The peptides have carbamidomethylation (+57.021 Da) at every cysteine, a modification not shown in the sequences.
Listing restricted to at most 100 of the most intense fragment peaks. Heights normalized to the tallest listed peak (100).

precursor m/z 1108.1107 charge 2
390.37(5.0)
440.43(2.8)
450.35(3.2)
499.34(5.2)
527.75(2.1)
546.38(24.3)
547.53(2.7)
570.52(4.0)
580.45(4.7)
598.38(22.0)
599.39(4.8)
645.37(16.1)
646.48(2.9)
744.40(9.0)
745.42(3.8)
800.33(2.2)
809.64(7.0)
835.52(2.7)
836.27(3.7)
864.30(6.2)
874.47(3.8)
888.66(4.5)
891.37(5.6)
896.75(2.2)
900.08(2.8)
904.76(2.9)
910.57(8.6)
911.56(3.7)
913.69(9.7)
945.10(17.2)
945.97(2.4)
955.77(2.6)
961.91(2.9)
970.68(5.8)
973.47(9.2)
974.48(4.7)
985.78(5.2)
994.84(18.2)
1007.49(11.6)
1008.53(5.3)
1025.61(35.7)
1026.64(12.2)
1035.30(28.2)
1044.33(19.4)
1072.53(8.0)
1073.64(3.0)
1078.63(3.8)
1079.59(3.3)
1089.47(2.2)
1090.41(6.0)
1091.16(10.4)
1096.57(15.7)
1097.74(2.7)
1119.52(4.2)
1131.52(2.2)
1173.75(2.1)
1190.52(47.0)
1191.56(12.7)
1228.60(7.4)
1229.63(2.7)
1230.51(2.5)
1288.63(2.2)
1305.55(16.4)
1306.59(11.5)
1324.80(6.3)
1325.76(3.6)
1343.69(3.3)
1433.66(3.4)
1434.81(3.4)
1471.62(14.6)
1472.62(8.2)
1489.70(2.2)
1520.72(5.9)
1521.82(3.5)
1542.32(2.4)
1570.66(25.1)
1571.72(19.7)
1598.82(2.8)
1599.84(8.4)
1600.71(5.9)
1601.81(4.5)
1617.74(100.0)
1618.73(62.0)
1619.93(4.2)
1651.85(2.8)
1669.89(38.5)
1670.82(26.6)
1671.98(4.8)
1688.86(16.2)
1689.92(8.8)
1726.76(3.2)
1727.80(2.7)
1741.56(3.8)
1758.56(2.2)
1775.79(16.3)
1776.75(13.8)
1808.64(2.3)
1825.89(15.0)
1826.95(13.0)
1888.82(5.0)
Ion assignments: y5 = 546.38, y6 = 645.37, y7 = 744.40, y8 = 891.37, y10 = 1119.52, y11 = 1190.52, y12 = 1305.55, y13 = 1433.66, y14 = 1520.72, y15 = 1617.74, y16 = 1688.86, y17 = 1775.79, y18 = 1888.82, y18++ = 945.10, y19++ = 994.84, y20++ = 1044.33, b4 = 440.43, b6 = 598.38, b9 = 910.57, b10 = 1025.61, b11 = 1096.57, b13 = 1324.80, b14 = 1471.62, b15 = 1570.66, b16 = 1669.89, b17 = 1726.76, b18 = 1825.89, b18++ = 913.69, y8-NH3 = 874.47, y12-NH3 = 1288.63, y15-H2O = 1599.84, b6-H2O = 580.45, b10-H2O = 1007.49, b11-H2O = 1078.63, b16-H2O = 1651.85, a5 = 499.34, b20++ or y20-H2O++ = 1035.30, y5 iso1 = 547.53, b6 iso1 = 599.39, y6 iso1 = 646.48, y7 iso1 = 745.42, b9 iso1 = 911.56, b10 iso1 = 1026.64, b11 iso1 = 1097.74, y11 iso1 = 1191.56, b13 iso1 = 1325.76, y13 iso1 = 1434.81, b14 iso1 = 1472.62, y14 iso1 = 1521.82, b15 iso1 = 1571.72, y15 iso1 = 1618.73, b16 iso1 = 1670.82, y16 iso1 = 1689.92, b17 iso1 = 1727.80, y17 iso1 = 1776.75, b18 iso1 = 1826.95
Proposed peptide: KVVISAPSKDAPMFVVGVNEK - confident, 99%
Elemental formula: C100H167N25O29S
Calculated monoisotopic mass: 2214.2082 Da
Intensity explained: 81%
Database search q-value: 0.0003
Measured neutral mass: 2214.207 Da

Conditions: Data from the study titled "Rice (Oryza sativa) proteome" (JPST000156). The biological source of the sample is Oryza sativa. Experimental condition: material: undifferentiated cultured cells; extract: tryptic digest. The peptides result from digestion with trypsin. Data acquired on LTQ Orbitrap. MS2 resolution: low (0.5 m/z tolerance).